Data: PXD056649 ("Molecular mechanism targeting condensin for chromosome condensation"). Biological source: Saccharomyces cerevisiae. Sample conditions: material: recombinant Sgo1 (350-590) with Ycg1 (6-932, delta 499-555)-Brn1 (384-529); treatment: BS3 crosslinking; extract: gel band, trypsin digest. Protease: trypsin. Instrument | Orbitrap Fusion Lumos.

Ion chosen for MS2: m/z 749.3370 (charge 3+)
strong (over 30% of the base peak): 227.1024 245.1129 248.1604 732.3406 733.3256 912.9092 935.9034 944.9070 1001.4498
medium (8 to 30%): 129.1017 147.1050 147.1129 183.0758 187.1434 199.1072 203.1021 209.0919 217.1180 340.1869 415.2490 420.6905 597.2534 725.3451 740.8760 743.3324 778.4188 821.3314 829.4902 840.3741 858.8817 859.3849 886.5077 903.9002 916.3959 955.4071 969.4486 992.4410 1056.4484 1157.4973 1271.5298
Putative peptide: (+42.01)-TTIGDTTDKNTTDDKSM(+15.99)DTK 0.85
Monoisotopic mass: 2244.9904 Da | Intensity explained: 74% | Backbone bonds with an ion: 14 of 19 | Source protein: Condensin complex subunit 2 (BRN1, P38170) | Residues: 431-450 | Organism: Saccharomyces cerevisiae | Residues the ladder does not order: T1-T2, D8-K9, S16-D18
Annotated peaks:
147.1129: y1
248.1604: y2
597.2534: y5
725.3451: y6
840.3741: y7
420.6905: y7 2+
955.4071: y8
1056.4484: y9
1157.4973: y10
1271.5298: y11
858.8817: y15 2+
916.3959: y16 2+
944.9070: y17 2+
1001.4498: y18 2+
245.1129: b2
732.3406: b7
129.1017: y1-H2O
912.9092: y17-CH4SO 2+
935.9034: y17-H2O 2+
969.4486: y18-CH4SO 2+
992.4410: y18-H2O 2+
227.1024: b2-H2O
340.1869: b3-H2O
217.1180: a2
743.3324: parent-H2O 3+
203.1021: int TT
859.3849: y15 2+ 13C